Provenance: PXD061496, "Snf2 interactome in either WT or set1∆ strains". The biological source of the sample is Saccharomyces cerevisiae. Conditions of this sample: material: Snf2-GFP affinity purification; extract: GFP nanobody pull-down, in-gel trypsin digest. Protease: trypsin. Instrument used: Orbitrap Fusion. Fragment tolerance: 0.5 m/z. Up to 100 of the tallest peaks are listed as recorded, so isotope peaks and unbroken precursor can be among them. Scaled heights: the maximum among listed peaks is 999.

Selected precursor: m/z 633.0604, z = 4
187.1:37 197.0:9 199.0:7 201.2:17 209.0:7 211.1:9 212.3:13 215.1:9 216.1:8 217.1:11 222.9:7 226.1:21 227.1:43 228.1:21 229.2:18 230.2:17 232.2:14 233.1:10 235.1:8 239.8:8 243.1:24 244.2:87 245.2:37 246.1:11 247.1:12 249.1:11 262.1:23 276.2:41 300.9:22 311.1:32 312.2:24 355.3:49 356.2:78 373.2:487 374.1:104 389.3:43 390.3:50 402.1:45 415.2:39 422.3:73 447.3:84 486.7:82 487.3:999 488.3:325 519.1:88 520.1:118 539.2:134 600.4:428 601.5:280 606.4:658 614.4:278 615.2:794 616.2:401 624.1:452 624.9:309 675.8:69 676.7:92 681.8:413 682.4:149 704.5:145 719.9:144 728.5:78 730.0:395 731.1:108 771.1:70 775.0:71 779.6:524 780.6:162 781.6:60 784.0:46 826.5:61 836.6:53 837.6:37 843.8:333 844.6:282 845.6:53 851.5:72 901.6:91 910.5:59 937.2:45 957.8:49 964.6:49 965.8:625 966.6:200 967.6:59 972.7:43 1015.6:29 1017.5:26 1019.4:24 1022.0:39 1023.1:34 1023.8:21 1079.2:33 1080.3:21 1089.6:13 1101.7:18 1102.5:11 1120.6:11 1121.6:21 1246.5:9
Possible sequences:
1) KIC[Carbamidomethyl]NH[Carbamidomethyl]PFVFEEVEDQINPTR | less likely
2) [Carbamidomethyl]-KIC[Carbamidomethyl]NHPFVFEEVEDQINPTR | less likely
3) KIC[Carbamidomethyl]NHPFVFEE[Carbamidomethyl]VEDQINPTR | less likely
4) KIC[Carbamidomethyl]NHPFVFE[Carbamidomethyl]EVEDQINPTR | less likely
Assigned peaks (best match):
| m/z | ion |
|---|---|
| 244.2 | y4(2+) |
| 276.2 | y2 |
| 300.9 | y5(2+) |
| 355.3 | y3-H2O |
| 373.2 | y3 |
| 374.1 | y3 iso1 |
| 422.3 | y7(2+) |
| 486.7 | y8(2+) |
| 487.3 | y4 |
| 488.3 | y4 iso1 |
| 520.1 | b12(3+) |
| 600.4 | y5 |
| 681.8 | b16(3+) |
| 682.4 | a5 |
| 719.9 | b17(3+) |
| 728.5 | y6 |
| 730.0 | b11(2+) |
| 779.6 | b12(2+) |
| 826.5 | y7-NH3 |
| 843.8 | b13(2+) |
| 901.6 | b14(2+) or y15-H2O(2+) |
| 910.5 | y15(2+) |
| 965.8 | b15(2+) |
| 1022.0 | b16(2+) |
| 1079.2 | b17(2+) |